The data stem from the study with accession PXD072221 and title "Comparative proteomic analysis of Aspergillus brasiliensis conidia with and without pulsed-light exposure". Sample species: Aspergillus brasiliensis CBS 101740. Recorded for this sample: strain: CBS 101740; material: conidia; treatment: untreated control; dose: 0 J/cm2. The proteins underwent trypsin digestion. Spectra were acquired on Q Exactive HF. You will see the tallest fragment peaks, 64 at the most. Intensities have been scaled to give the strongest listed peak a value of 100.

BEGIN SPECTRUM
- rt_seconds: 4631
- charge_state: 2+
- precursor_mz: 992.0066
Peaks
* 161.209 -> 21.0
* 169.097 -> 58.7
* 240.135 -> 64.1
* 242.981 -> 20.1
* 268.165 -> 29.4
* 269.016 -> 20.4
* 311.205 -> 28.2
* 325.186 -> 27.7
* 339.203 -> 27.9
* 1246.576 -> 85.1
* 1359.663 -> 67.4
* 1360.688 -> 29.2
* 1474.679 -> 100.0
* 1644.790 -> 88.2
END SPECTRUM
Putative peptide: APAVGIDLGTTYSC[Carbamidomethyl]VGVFR [90%]
Theoretical neutral mass: 1981.9931 Da
Matched intensity: 86%
Bond coverage: 6 of 18
Neutral mass: 1981.999 Da
Marked peaks: y11 (1246.576), y12 (1359.663), y13 (1474.679), y15 (1644.790), b2 (169.097), b3 (240.135), b4 (339.203), a4 (311.205), PAV internal (268.165), PAVG internal (325.186)